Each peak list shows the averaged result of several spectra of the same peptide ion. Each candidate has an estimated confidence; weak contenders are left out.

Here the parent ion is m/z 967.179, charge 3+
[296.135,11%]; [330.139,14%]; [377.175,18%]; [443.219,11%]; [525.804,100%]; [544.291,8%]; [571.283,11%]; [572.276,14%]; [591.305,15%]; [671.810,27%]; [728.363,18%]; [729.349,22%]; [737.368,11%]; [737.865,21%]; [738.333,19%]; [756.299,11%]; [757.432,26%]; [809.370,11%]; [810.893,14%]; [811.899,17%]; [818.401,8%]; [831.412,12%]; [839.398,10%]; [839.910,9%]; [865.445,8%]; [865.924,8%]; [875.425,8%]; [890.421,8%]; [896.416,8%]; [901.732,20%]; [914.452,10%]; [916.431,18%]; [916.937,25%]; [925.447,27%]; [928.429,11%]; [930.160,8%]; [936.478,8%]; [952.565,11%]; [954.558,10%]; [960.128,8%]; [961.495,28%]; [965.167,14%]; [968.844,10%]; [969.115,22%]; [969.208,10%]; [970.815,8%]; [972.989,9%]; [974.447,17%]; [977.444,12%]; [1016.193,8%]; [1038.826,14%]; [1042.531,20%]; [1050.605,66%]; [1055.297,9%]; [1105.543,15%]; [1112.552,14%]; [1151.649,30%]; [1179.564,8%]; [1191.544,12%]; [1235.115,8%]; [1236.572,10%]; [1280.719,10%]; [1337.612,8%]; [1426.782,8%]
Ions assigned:
- 330.139: b3
- 377.175: internal FGAT
- 443.219: b4
- 525.804: y10^2
- 571.283: b5
- 729.349: b7
- 757.432: y7
- 839.398: b8-H2O
- 928.429: b9
- 961.495: precursor-NH3^3
- 1050.605: y10
- 1112.552: b11
- 1151.649: y11
- 1426.782: y14
Assignment: NSQLQGTQAIAM[Oxidation]TLFGATPPVPTDILAK
Estimated probability: 0.90
Modified residues: oxidation on M12
Molecular formula: C128H211N33O41S
Monoisotopic mass: 2898.5161 Da
Intensity explained: 37%
Bond coverage: 10 of 27

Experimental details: The biological source of the sample is Zea mays. How were the ions fragmented? By CID.